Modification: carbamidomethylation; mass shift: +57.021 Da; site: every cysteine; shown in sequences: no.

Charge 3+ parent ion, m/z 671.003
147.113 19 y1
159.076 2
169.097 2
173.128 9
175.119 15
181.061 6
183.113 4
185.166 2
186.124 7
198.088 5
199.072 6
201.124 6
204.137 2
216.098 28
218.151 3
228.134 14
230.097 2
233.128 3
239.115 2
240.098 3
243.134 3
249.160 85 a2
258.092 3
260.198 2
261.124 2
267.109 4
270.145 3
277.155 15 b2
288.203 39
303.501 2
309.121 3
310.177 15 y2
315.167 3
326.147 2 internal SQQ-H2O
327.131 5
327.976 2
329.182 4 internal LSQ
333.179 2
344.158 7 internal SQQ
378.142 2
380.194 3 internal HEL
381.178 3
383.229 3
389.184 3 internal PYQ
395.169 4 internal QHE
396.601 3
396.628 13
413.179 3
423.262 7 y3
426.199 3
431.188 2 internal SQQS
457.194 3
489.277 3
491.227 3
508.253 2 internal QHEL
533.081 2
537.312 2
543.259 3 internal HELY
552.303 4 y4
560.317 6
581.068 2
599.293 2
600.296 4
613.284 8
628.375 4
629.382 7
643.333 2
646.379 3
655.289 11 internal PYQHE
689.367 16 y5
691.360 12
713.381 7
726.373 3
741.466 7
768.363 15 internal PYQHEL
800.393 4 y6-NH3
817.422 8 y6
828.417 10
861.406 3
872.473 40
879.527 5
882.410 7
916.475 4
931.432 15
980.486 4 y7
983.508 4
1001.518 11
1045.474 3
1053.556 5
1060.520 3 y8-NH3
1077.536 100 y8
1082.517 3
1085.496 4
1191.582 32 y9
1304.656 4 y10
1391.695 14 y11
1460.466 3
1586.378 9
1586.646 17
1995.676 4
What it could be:
  YLSQQSLNPYQHELYK 99%
Intensity explained: 46%
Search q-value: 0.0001
Source protein: Ovule protein (A0A3Q0KM80)
Species: Schistosoma mansoni
Neutral mass: 2009.987 Da
Likely also present: GSGLFHIKPDLR (2+), giving 175.119 is y1 | 288.203 is y2 | 315.167 is b4 | 599.293 is b6 | 628.375 is y5 | 741.466 is y6

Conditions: The biological source of the sample is Schistosoma mansoni. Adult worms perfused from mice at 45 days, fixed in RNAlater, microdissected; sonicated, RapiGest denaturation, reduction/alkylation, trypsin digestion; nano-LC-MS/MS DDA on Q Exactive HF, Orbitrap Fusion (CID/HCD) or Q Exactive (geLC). The sample: material: esophageal fragment; time: adult, 45 days after mouse infection. For digestion, trypsin was used.